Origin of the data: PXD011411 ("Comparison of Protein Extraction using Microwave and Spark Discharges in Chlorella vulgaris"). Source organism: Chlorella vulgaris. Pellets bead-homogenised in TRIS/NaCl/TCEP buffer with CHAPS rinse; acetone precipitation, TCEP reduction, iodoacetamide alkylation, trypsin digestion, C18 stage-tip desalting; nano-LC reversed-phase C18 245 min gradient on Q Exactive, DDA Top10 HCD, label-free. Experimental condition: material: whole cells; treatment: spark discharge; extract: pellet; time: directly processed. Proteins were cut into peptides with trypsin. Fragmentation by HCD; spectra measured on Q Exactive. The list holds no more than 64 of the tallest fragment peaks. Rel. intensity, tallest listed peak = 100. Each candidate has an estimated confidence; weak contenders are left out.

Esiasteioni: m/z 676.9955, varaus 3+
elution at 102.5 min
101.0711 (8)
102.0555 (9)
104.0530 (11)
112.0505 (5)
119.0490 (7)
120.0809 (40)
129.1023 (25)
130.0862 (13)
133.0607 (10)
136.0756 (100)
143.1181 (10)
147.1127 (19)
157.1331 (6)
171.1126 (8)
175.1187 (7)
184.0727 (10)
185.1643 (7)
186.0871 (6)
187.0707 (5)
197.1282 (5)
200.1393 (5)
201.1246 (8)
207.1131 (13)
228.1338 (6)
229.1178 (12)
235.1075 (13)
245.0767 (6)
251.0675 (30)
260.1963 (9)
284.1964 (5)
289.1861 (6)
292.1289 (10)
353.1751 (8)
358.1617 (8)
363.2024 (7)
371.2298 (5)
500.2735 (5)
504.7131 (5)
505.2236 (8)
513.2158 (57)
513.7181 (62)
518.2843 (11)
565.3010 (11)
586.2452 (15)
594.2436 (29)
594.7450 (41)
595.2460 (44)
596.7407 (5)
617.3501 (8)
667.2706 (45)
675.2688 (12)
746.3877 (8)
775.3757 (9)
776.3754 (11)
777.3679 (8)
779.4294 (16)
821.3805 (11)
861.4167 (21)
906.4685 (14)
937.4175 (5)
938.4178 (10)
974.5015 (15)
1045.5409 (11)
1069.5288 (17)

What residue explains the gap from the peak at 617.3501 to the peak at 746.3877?
A difference of 129.0376 is observed; it matches glutamate (E), residue mass 129.0426.

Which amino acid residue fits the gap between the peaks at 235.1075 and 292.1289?
The two peaks differ by 57.0214; this matches glycine (G), residue mass 57.0215.

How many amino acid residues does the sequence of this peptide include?
18 residues.

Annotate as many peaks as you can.
y1 +K (147.11) | y2 +L (260.20) | y4 +EE (518.28) | y5 +V (617.35) | y6 +E (746.39) | y7 +D (861.42) | y8 +L (974.50) | y9 +A (1045.54) | b2 +YA (235.11) | b3 +G (292.13) | b8 (821.38) | y1-H2O (129.10) | y1-NH3 (130.09) | y3-H2O (371.23) | y4-H2O (500.27) | a2 (207.11) | int AGV (228.13) | int LDE (358.16) | imm. E (102.06) | imm. Y (136.08)

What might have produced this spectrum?
1. YAGVTTNNYALDEVEELK: almost certain, 99%

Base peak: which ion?
Identity of m/z 136.0756: imm. Y - the immonium ion of tyrosine.

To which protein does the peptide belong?
Photosystem I reaction center subunit IV (D9Q98_003953, A0A9D4TRA9), residues 81 to 98.

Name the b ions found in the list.
b2, b3 and b8.

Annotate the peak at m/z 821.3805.
It is b8 at m/z 821.3805: the first 8 residues (YAGVTTNN), charge 1+.